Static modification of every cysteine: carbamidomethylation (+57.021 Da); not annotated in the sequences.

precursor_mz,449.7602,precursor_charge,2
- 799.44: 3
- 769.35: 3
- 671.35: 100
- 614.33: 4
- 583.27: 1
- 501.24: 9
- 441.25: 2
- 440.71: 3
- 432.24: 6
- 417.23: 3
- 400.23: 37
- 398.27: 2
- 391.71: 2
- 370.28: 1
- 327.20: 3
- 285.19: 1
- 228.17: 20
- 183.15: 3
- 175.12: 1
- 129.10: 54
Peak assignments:
671.35	y5
400.23	y6²⁺
228.17	b2
501.24	y3
614.33	y4
799.44	y6
391.71	y6-NH3²⁺
398.27	b4
175.12	y1
370.28	a4
285.19	b3
Sequence: VKGIYYR - very high
Share of listed intensity explained: 70%
Bond coverage: 5 of 6
Neutral mass: 897.506 Da
Order not shown by the fragments: none

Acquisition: Sample conditions: run type: standard. The fragmentation method was HCD. These are synthetic peptides, not a digest.